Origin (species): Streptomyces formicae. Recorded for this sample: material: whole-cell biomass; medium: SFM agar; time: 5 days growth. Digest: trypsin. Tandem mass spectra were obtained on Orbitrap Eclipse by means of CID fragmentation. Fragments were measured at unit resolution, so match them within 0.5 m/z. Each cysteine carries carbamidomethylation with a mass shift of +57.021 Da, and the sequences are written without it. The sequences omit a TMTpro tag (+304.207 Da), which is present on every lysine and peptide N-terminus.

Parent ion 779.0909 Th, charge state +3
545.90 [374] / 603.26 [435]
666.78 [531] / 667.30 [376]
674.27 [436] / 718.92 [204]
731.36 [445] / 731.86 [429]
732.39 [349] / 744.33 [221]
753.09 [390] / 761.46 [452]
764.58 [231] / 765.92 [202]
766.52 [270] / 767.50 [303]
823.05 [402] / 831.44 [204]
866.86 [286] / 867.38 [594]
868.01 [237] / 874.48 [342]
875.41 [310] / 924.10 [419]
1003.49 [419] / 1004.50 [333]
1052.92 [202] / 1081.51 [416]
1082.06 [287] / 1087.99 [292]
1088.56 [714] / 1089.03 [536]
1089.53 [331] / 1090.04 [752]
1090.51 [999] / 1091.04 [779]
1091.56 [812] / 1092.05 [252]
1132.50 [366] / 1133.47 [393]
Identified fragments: 545.90: b8++, 603.26: y4+, 666.78: b10++, 674.27: y5+, 731.36: b11++, 744.33: y13-NH3++ or y13-H2O++, 753.09: y13++, 765.92: b12-H2O++, 831.44: b5+ or b13++, 867.38: b14++, 874.48: y7+, 1003.49: y8+, 1004.50: y8+ 13C, 1081.51: b17++, 1090.51: b8+, 1132.50: y9+
Rank 1: RLEAGGTTLEESLALWER, probability 90%
PTMs: only the fixed ones
Error: +0.2 ppm
Explained intensity: 41%
Bond coverage: 8 of 17
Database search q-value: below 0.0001
Protein match: Exodeoxyribonuclease 7 small subunit (xseB, A0ABY3WHC3)
Organism: Streptomyces formicae
Precursor neutral mass: 2334.251 Da
Order taken from the database: R1-G5, G6-T8, S12-L13, L15-E17